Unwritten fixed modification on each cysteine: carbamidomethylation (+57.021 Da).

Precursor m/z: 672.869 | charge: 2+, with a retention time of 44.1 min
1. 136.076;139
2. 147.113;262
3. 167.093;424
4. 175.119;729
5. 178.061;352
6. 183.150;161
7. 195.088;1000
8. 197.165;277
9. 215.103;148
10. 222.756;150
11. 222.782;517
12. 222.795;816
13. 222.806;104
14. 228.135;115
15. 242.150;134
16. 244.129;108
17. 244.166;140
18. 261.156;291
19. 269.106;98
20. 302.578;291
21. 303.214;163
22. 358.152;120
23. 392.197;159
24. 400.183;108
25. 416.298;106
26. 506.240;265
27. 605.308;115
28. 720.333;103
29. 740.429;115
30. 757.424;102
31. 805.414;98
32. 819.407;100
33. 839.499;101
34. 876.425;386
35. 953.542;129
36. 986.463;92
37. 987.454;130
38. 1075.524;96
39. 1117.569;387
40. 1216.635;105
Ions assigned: 1117.569 y10, 876.425 y8, 261.156 y2, 506.240 y4, 147.113 y1, 392.197 y3, 987.454 y9-NH3, 953.542 b9, 740.429 b7, 605.308 y5, 244.129 y2-NH3, 400.183 internal QGVD, 1216.635 y11, 720.333 y6, 839.499 b8, 819.407 y7
Match: KVLQGVDVNMNK - confident, 99%
Mods: none | Formula: C57H101N17O18S | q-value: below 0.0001 | Source protein: 3-phosphoshikimate 1-carboxyvinyltransferase (KK1_021158, A0A151UC41) | Taxon: Cajanus cajan | Precursor neutral mass: 1343.723 Da | Order not shown by the fragments: L3-Q4

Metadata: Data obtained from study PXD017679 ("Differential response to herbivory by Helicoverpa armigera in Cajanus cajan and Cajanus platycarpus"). The sample analysed here came from Cajanus cajan. The sample: material: leaf. The peptides come from proteins digested with trypsin. MS instrument: Q Exactive HF.